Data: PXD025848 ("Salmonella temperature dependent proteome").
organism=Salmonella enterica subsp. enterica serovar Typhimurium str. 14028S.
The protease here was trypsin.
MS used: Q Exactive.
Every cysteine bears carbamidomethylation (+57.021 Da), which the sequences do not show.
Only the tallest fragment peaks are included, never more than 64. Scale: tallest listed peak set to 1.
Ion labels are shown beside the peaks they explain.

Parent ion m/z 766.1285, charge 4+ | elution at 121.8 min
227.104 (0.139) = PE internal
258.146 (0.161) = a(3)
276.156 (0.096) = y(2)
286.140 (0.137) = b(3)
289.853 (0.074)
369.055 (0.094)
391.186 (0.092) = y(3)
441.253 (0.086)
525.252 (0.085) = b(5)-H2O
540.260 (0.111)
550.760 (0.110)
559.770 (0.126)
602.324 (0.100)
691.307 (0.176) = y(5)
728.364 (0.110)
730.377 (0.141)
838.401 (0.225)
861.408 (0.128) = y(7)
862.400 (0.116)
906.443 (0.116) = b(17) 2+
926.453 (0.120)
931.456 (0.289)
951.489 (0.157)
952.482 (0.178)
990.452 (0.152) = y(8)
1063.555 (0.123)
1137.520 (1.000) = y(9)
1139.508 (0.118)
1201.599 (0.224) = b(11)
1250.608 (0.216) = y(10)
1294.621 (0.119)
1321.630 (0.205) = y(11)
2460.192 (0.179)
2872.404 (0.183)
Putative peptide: VGEWASLRNTSPEIAEAIFEVAHYDEK
P(correct): 0.90
Modified residues: none; Molecular formula: C137H205N35O45; Calculated monoisotopic mass: 3060.4829 Da; Mass error: +0.7 ppm; Backbone bonds with an ion: 10 of 26; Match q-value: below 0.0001; Neutral mass: 3060.485 Da